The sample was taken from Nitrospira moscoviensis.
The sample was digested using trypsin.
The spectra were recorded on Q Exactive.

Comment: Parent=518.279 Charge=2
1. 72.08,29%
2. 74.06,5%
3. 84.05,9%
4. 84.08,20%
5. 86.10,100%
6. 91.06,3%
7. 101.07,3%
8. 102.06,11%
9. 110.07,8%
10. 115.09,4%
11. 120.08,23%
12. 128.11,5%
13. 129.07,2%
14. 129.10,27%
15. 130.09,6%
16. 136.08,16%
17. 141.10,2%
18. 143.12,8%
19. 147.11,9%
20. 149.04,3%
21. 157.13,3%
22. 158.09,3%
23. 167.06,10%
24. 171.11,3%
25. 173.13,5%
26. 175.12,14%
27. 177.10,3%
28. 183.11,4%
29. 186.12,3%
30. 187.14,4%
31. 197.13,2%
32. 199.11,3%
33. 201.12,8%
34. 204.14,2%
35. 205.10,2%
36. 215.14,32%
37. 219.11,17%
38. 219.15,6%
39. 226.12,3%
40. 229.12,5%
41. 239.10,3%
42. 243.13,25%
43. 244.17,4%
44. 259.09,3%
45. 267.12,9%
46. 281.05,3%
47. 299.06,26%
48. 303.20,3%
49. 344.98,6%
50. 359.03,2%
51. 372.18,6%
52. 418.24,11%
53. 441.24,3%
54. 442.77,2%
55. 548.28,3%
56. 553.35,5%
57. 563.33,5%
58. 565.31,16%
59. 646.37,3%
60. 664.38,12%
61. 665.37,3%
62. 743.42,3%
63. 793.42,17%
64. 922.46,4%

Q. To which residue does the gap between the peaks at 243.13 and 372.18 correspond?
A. Between the peaks lies a gap of 129.05, matching glutamate (E), for which the residue mass is 129.04.

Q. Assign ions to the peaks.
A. 175.12: y1 +R, 418.24: y4 +GSV, 565.31: y5 +F, 664.38: y6 +V, 793.42: y7 +E, 922.46: y8 +E, 243.13: b2 +LE, 372.18: b3 +E, 158.09: y1-NH3, 548.28: y5-NH3, 646.37: y6-H2O, 215.14: a2, 177.10: int. FG-CO, 201.12: int. EV-CO, 205.10: int. FG, 229.12: int. EV, 259.09: int. EE, 72.08: imm V, 84.05: imm E-H2O, 86.10: imm L/I, 102.06: imm E, 120.08: imm F

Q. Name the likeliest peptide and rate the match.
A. LEEVFGSVR, very strong

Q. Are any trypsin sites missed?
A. Zero.

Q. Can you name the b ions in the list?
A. b2 and b3.

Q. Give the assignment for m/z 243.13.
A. Ion: b2. m/z: 243.13. Corresponds to the first 2 residues (LE), charge 1+.

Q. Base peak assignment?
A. m/z 86.10: imm L/I, the immonium ion of leucine or isoleucine.